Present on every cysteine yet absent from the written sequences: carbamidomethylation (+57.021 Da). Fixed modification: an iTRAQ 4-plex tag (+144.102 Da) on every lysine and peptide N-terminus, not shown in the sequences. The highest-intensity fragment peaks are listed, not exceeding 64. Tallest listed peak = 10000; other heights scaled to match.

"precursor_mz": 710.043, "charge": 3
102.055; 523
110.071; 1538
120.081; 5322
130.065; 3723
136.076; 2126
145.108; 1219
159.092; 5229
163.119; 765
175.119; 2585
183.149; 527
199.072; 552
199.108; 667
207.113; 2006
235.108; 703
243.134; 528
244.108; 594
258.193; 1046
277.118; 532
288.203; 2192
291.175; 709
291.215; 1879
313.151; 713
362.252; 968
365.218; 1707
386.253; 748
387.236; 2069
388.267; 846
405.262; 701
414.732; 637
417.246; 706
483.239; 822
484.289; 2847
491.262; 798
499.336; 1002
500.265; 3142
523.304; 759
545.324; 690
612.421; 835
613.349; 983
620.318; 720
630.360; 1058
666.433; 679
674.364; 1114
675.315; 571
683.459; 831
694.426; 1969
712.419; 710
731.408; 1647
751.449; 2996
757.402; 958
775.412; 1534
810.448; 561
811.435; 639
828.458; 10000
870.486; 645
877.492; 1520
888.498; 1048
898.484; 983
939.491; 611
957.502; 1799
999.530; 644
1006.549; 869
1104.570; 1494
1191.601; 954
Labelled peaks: 175.119 y1 +R, 288.203 y2 +L, 417.246 y3 +E, 630.360 y5 +NV, 731.408 y6 +T, 828.458 y7 +P, 414.732 y7++, 957.502 y8 +E, 1104.570 y9 +F, 1191.601 y10 +S, 258.193 b1 +I, 387.236 b2 +E, 484.289 b3 +P, 694.426 b5 +PL, 751.449 b6 +G, 810.448 y7-H2O, 811.435 y7-NH3, 939.491 y8-H2O, 1006.549 b8-H2O, 666.433 a5, 199.108 int. PT, 207.113 int. SF-CO, 235.108 int. SF, 243.134 int. EL, 244.108 int. GW, 277.118 int. FE, 313.151 int. PTN, 365.218 int. PPLG, 102.055 E immonium, 120.081 F immonium, 159.092 W immonium, 145.108 cleaved tag
Best candidate: IEPPLGWSFEPTNVELR - confident
PTMs: only the fixed ones
Formula: C96[13C]3H150N23[15N]O28
Calculated monoisotopic mass: 2127.1122 Da
Intensity explained: 62%
From protein: BOS complex subunit NOMO1 (Nomo1, Q6GQT9)
Location: 84-100
Protein's organism: Mus musculus
Precursor neutral mass: 2127.107 Da
Stretches of unproven order: P4-L5, N13-V14

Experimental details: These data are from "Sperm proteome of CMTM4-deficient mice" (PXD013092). The sample was prepared from Mus musculus. Experimental condition: material: sperm; itraq mix: Cmtm4 knockout and wild type. Proteolysis was carried out with trypsin. Mass spectrometer: Q Exactive.